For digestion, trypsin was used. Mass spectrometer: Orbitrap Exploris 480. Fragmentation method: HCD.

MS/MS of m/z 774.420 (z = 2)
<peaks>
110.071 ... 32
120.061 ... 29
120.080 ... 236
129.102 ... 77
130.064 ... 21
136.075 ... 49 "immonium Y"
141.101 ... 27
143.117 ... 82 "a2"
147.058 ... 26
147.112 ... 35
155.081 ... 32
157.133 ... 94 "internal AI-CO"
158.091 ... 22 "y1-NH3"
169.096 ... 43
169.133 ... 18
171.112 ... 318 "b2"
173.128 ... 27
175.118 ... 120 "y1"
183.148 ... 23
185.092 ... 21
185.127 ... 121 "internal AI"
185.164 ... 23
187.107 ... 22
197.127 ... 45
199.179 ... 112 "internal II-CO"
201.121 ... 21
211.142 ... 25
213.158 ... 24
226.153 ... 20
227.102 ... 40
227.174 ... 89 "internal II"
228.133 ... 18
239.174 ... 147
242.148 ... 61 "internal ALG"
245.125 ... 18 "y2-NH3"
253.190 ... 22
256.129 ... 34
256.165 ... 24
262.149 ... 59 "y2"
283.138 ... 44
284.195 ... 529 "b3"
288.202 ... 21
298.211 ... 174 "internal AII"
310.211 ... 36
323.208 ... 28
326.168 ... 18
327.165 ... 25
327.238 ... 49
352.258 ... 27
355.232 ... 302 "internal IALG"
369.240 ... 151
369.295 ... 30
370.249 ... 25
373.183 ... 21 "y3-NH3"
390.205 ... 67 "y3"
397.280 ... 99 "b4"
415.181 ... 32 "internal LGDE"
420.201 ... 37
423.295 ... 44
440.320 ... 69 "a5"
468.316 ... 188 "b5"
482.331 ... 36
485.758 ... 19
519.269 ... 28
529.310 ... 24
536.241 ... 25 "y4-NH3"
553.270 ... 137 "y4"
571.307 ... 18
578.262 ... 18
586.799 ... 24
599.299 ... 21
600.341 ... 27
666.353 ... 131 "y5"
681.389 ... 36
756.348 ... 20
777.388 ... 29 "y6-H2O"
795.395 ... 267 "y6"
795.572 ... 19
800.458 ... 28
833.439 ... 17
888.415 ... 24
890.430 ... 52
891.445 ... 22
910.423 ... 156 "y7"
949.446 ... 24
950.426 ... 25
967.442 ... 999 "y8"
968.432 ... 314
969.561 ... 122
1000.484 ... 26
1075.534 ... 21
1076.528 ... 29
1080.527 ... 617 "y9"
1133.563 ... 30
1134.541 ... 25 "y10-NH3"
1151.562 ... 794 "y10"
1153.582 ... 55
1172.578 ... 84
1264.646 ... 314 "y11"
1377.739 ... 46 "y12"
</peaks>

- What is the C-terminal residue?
  R, that is, arginine.

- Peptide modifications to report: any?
  Nope.

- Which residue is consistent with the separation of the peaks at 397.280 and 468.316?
  Gap: 71.036 | Match: alanine (A) | Residue mass: 71.037

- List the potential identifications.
  VAIIALGDELYQSR (very strong)

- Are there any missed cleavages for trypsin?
  There are none.

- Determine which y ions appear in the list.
  y1, y2, y3, y4, y5, y6, y7, y8, y9, y10, y11 and y12.

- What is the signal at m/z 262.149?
  You are looking at y2 at m/z 262.149, which corresponds to the last 2 residues (SR), charge 1+.

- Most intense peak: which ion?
  The ion y8 gives the peak at m/z 967.442; it corresponds to the last 8 residues (GDELYQSR), charge 1+.